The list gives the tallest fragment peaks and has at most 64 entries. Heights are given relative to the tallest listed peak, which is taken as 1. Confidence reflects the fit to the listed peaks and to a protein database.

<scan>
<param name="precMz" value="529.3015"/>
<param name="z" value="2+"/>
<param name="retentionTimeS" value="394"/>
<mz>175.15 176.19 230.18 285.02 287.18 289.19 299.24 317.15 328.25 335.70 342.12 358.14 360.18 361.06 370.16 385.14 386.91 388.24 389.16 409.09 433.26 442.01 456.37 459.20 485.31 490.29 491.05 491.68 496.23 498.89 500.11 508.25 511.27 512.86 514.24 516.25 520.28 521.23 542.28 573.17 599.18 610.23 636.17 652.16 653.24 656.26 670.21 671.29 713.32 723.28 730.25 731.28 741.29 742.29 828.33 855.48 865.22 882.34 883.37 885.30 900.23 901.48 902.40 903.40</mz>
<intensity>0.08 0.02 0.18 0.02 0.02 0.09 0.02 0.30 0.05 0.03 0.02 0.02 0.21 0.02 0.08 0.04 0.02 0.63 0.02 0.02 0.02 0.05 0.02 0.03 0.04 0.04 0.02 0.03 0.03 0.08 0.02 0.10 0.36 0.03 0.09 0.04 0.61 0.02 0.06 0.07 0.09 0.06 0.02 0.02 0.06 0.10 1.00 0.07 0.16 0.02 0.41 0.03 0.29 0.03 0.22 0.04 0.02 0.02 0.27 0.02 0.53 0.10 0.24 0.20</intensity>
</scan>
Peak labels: y7 670.21 | b2 388.24 | parent-H2O²⁺ 520.28 | b1 317.15 | y8 741.29 | b8 883.37 | a2 360.18 | y4²⁺ 230.18 | b7 713.32 | b6 656.26 | a4 514.24 | a1 289.19 | b5 599.18 | y1 175.15 | b2-H2O 370.16 | y7 13C 671.29 | y6 573.17 | b4 542.28 | y7-NH3 653.24 | y3-NH3 385.14 | y5 516.25 | a8 855.48 | b3 485.31 | y8 13C 742.29 | y4 459.20 | y7²⁺ 335.70 | y8-H2O 723.28 | b2 13C 389.16
Sequences that fit:
1. (+229.16)-SAPGGGGK(+42.01)R - 99%
Mods: a TMT 6/10/11-plex tag on the N-terminus and acetylation on K8
Molecular formula: C41[13C]4H77N14[15N]O14
Intensity explained: 62%
Bond coverage: 8 of 8
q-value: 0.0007
Protein's organism: Homo sapiens
Observed mass: 1056.588 Da
Stretches of unproven order: none

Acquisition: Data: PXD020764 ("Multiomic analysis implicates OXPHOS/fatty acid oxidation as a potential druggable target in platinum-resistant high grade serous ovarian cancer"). Species of origin: Homo sapiens. The sample: material: cells; health: high grade serous ovarian cancer; extract: acetyl-lysine peptide enrichment (acetylome); multiplexed conditions: cell line pairs (platinum-sensitive and resistant), carboplatin 8 h, 24 h or vehicle, plus bridge channel. Proteins were proteolysed with trypsin. The instrument was Orbitrap Fusion, and the fragmentation method was CID. Fragment tolerance: 0.5 m/z.